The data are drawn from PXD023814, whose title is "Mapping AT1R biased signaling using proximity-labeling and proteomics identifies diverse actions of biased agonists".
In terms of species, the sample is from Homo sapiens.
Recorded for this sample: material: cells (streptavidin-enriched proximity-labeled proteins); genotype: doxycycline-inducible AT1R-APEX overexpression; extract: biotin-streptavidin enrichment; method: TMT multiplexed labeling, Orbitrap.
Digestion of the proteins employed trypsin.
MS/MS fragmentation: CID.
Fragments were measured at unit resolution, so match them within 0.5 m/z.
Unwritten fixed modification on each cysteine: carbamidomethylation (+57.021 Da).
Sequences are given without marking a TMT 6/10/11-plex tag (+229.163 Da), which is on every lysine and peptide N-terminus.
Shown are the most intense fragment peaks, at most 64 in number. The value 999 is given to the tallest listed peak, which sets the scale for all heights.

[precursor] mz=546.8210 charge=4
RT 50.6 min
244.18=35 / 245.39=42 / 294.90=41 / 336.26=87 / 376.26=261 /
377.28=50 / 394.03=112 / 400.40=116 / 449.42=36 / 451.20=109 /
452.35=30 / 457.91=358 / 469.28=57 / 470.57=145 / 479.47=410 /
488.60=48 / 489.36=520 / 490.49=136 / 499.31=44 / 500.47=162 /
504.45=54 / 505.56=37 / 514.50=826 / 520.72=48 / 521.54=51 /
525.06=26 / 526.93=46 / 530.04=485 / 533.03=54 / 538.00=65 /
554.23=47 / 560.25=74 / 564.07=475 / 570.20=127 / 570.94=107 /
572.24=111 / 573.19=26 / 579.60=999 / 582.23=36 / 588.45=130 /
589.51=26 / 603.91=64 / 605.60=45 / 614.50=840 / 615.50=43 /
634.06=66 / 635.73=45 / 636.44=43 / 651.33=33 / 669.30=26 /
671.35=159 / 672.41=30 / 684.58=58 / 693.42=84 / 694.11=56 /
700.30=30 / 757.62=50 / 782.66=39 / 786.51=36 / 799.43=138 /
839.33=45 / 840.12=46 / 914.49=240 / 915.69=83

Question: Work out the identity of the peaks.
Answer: 579.60 [y9(2+)] | 614.50 [b9(2+)] | 514.50 [b7(2+)] | 489.36 [y2] | 530.04 [y8(2+)] | 564.07 [b8(2+)] | 479.47 [y7(2+)] | 457.91 [b6(2+)] | 376.26 [y1] | 914.49 [b6] | 671.35 [b4] | 799.43 [b5] | 490.49 [y2 M+1] | 588.45 [y3] | 400.40 [b5(2+)] | 394.03 [y5(2+)] | 572.24 [b3] | 336.26 [b4(2+) or y4-H2O(2+)] | 693.42 [y11(2+)] | 915.69 [b6 M+1] | 757.62 [y12(2+)] | 377.28 [y1 M+1] | 786.51 [y5] | 589.51 [y3 M+1] | 573.19 [b3 M+1]

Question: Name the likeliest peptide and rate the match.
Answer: VDQVQDIVTGNPTVIK (99%)

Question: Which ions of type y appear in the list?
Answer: y1, y2, y3, y5, y7, y8, y9, y11 and y12.

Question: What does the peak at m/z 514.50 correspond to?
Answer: The annotation at m/z 514.50 is b7(2+), which stands for the first 7 residues (VDQVQDI), charge 2+.

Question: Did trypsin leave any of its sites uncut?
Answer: It has none.